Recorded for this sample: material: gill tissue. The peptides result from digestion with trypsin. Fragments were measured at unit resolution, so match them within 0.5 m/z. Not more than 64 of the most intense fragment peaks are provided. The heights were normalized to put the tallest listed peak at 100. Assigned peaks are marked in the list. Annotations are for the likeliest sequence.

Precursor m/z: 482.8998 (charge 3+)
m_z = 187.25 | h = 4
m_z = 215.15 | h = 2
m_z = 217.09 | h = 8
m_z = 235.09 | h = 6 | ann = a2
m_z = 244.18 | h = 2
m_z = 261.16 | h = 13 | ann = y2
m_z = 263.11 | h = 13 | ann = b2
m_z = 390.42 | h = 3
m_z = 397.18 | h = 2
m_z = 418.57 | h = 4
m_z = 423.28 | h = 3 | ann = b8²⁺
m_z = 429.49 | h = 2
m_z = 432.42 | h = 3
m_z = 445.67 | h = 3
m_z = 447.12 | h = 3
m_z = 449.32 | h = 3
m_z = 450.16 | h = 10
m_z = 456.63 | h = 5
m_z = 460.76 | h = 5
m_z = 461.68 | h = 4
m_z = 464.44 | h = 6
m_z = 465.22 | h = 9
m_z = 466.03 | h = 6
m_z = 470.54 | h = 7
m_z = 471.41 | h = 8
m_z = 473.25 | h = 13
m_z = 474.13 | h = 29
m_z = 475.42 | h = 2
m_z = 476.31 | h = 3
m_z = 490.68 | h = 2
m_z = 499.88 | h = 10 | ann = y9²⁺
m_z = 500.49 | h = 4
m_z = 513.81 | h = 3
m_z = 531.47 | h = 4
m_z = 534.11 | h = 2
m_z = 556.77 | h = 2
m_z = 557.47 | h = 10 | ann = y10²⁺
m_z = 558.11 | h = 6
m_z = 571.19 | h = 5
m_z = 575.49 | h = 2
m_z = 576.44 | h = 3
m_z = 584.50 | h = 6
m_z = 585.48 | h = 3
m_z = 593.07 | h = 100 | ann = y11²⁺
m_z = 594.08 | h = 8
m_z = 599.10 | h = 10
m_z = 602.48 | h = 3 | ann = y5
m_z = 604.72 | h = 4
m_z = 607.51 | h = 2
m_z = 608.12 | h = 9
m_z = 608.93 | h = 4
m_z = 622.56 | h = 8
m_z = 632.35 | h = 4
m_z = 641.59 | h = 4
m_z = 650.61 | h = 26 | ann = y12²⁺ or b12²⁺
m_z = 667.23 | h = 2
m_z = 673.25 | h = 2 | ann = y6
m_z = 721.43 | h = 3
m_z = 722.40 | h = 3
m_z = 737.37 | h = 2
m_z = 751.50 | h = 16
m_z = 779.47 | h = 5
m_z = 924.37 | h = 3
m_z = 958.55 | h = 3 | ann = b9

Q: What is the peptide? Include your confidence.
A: FDADSTHAIIDNK - 99%

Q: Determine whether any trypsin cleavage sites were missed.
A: Count: 0.

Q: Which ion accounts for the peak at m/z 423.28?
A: The m/z 423.28 peak is b8²⁺, meaning the first 8 residues (FDADSTHA), charge 2+.

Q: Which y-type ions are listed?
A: y2, y5, y6, y9, y10 and y11.

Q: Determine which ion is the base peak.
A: m/z 593.07: y11²⁺, the last 11 residues (ADSTHAIIDNK), charge 2+.